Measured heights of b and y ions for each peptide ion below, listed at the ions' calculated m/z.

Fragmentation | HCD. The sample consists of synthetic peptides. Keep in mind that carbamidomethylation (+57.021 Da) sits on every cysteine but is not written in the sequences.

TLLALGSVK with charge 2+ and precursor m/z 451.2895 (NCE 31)
x=147.113 y=7 <y1>
x=215.139 y=41 <b2>
x=246.181 y=5 <y2>
x=328.223 y=4 <b3>
x=333.213 y=5 <y3>
x=390.235 y=14 <y4>
x=399.260 y=1 <b4>
x=503.319 y=24 <y5>
x=574.356 y=43 <y6>
x=687.440 y=100 <y7>
x=800.524 y=4 <y8>

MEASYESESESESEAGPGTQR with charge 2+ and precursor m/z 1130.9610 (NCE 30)
x=175.119 y=15 <y1>
x=261.090 y=56 <b2>
x=303.178 y=13 <y2>
x=332.127 y=34 <b3>
x=404.225 y=7 <y3>
x=419.159 y=20 <b4>
x=461.247 y=7 <y4>
x=558.299 y=54 <y5>
x=582.223 y=8 <b5>
x=615.321 y=100 <y6>
x=686.358 y=58 <y7>
x=711.265 y=10 <b6>
x=798.297 y=3 <b7>
x=815.401 y=19 <y8>
x=902.433 y=60 <y9>
x=927.340 y=3 <b8>
x=1014.372 y=3 <b9>
x=1031.475 y=26 <y10>
x=1118.507 y=65 <y11>
x=1247.550 y=32 <y12>
x=1334.582 y=63 <y13>
x=1463.625 y=19 <y14>
x=1550.656 y=40 <y15>
x=1679.699 y=15 <y16>

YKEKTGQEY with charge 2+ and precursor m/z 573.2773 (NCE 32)
x=182.081 y=32 <y1>
x=292.166 y=27 <b2>
x=311.124 y=6 <y2>
x=418.219 y=8 <b7++>
x=421.208 y=15 <b3>
x=439.182 y=2 <y3>
x=482.740 y=26 <b8++>
x=491.746 y=60 <y8++>
x=496.204 y=1 <y4>
x=549.303 y=7 <b4>
x=597.251 y=9 <y5>
x=650.351 y=4 <b5>
x=725.346 y=23 <y6>
x=835.431 y=20 <b7>
x=854.389 y=100 <y7>
x=964.473 y=18 <b8>
x=982.484 y=22 <y8>

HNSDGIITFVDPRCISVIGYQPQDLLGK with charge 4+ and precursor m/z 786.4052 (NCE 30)
x=147.113 y=8 <y1>
x=204.134 y=11 <y2>
x=252.109 y=11 <b2>
x=317.218 y=6 <y3>
x=385.724 y=14 <y7++>
x=419.706 y=7 <b8++>
x=430.302 y=6 <y4>
x=454.168 y=7 <b4>
x=545.329 y=5 <y5>
x=624.274 y=21 <b6>
x=737.358 y=14 <b7>
x=770.441 y=100 <y7>
x=838.405 y=11 <b8>
x=863.422 y=8 <b15++>
x=906.939 y=25 <b16++>
x=956.473 y=53 <b17++>
x=972.522 y=15 <y17++>
x=985.474 y=11 <b9>
x=999.503 y=7 <b27+++>
x=1013.015 y=20 <b18++>
x=1041.526 y=41 <b19++>
x=1061.563 y=12 <y9>
x=1084.542 y=6 <b10>
x=1118.584 y=29 <y10>
x=1123.057 y=9 <b20++>
x=1153.104 y=4 <y20++>
x=1187.086 y=9 <b21++>
x=1199.569 y=34 <b11>
x=1231.668 y=5 <y11>

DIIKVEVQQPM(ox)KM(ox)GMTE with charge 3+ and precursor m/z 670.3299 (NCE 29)
x=148.060 y=100 <y1>
x=229.118 y=47 <b2>
x=249.108 y=30 <y2>
x=342.202 y=11 <b3>
x=399.242 y=16 <b7++>
x=463.271 y=12 <b8++>
x=470.297 y=5 <b4>
x=478.698 y=45 <y8++>
x=527.301 y=12 <b9++>
x=569.366 y=20 <b5>
x=649.345 y=31 <b11++>
x=698.408 y=35 <b6>
x=797.477 y=30 <b7>
x=925.535 y=15 <b8>
x=956.389 y=49 <y8>
x=1053.594 y=10 <b9>

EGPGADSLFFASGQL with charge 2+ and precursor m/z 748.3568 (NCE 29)
x=132.102 y=49 <y1>
x=260.160 y=55 <y2>
x=284.124 y=6 <b3>
x=317.182 y=43 <y3>
x=341.146 y=68 <b4>
x=404.214 y=41 <y4>
x=412.183 y=18 <b5>
x=475.251 y=48 <y5>
x=527.210 y=19 <b6>
x=614.242 y=10 <b7>
x=622.320 y=44 <y6>
x=727.326 y=59 <b8>
x=769.388 y=20 <y7>
x=874.394 y=100 <b9>
x=1021.463 y=57 <b10>
x=1092.500 y=60 <b11>
x=1179.532 y=20 <b12>
x=1236.553 y=7 <b13>

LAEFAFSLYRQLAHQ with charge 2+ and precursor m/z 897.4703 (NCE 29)
x=147.076 y=15 <y1>
x=185.128 y=25 <b2>
x=284.135 y=100 <y2>
x=314.171 y=35 <b3>
x=355.172 y=38 <y3>
x=461.239 y=13 <b4>
x=468.257 y=9 <y4>
x=532.277 y=15 <b5>
x=558.301 y=3 <y9++>
x=596.315 y=5 <y5>
x=599.816 y=2 <b10++>
x=631.836 y=8 <y10++>
x=663.846 y=9 <b11++>
x=667.354 y=10 <y11++>
x=679.345 y=6 <b6>
x=720.388 y=5 <b12++>
x=740.888 y=27 <y12++>
x=752.416 y=16 <y6>
x=755.906 y=4 <b13++>
x=766.377 y=4 <b7>
x=805.410 y=24 <y13++>
x=824.436 y=56 <b14++>
x=840.928 y=13 <y14++>
x=879.461 y=3 <b8>
x=915.480 y=27 <y7>
x=1028.564 y=17 <y8>
x=1042.524 y=1 <b9>
x=1115.596 y=42 <y9>
x=1198.625 y=9 <b10>
x=1262.664 y=39 <y10>
x=1326.684 y=11 <b11>
x=1333.701 y=24 <y11>
x=1439.768 y=25 <b12>
x=1480.770 y=10 <y12>
x=1510.805 y=82 <b13>
x=1609.812 y=3 <y13>
x=1647.864 y=5 <b14>